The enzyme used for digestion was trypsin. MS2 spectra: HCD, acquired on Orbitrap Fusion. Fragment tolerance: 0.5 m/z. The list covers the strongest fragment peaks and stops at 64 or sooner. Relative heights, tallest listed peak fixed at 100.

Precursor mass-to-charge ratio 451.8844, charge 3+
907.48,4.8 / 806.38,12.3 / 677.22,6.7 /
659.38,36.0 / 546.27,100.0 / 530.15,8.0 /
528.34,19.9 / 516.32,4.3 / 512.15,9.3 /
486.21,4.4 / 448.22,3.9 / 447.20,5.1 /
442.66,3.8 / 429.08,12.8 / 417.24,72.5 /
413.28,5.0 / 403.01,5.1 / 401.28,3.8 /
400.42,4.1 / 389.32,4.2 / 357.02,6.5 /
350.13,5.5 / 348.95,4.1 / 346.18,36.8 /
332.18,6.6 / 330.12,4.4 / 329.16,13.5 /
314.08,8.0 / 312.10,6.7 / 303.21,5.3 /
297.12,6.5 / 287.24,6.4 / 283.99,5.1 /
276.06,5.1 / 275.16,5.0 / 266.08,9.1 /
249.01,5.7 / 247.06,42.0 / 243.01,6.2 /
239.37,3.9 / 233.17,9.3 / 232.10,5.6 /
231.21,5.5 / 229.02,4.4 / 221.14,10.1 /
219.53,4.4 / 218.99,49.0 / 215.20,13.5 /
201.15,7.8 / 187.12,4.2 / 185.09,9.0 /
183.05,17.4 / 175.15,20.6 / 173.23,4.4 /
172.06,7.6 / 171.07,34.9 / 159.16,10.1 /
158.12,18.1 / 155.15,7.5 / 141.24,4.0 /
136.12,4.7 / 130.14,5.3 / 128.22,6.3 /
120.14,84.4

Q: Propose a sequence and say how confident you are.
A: DMVTTFLEANGR [high]

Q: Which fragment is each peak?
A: 175.15 [y1 +R]; 232.10 [y2 +G]; 417.24 [y4 +AN]; 546.27 [y5 +E]; 659.38 [y6 +L]; 806.38 [y7 +F]; 907.48 [y8 +T]; 247.06 [b2 +DM]; 447.20 [b4 +VT]; 158.12 [y1-NH3]; 528.34 [y5-H2O]; 218.99 [a2]; 215.20 [y2-NH3 or b4-H2O 2+]; 329.16 [y3-NH3 or b3-NH3]; 346.18 [y3 or b3]; 120.14 [immonium F]